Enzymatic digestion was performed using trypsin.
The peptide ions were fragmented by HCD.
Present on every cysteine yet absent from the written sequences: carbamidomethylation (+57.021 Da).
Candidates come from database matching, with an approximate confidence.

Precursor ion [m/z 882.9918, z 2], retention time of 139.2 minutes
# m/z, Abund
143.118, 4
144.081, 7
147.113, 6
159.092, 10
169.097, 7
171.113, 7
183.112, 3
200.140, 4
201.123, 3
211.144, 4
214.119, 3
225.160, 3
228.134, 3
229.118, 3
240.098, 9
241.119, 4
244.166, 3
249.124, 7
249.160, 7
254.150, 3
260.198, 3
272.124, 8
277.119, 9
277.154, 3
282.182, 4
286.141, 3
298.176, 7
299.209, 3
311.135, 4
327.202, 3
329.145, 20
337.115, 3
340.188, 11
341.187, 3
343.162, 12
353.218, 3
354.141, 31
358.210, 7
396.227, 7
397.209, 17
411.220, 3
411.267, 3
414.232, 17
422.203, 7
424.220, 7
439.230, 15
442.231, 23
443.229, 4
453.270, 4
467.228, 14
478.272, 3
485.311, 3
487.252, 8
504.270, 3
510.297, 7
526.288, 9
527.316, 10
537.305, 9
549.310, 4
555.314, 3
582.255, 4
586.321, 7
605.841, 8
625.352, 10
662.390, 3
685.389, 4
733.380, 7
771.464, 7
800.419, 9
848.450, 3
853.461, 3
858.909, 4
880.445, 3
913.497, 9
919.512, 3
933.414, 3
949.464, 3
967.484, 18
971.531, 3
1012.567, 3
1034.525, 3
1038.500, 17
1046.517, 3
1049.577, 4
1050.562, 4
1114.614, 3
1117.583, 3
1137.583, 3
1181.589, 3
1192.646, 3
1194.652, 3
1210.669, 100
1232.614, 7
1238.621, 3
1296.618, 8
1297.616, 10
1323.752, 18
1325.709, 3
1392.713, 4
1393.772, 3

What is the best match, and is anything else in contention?
DGVGLLPTVLDVVENPK
Match probability: 99%

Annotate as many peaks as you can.
| m/z | ion |
|---|---|
| 147.11 | y(1) |
| 214.12 | int(GVG) |
| 244.17 | y(2) |
| 272.12 | b(3) |
| 298.18 | int(PTV) |
| 311.14 | b(4)-H2O |
| 327.20 | int(GVGL) |
| 329.15 | b(4) |
| 341.19 | y(3)-NH3 |
| 343.16 | int(VEN) |
| 358.21 | y(3) |
| 414.23 | a(5) |
| 424.22 | b(5)-H2O |
| 442.23 | b(5) |
| 487.25 | y(4) |
| 526.29 | int(PTVLD) |
| 527.32 | a(6) |
| 537.31 | b(6)-H2O |
| 555.31 | b(6) |
| 586.32 | y(5) |
| 605.84 | y(11)^2 |
| 625.35 | int(PTVLDV) |
| 685.39 | y(6) |
| 800.42 | y(7) |
| 913.50 | y(8) |
| 1012.57 | y(9) |
| 1192.65 | y(11)-H2O |
| 1210.67 | y(11) |
| 1323.75 | y(12) |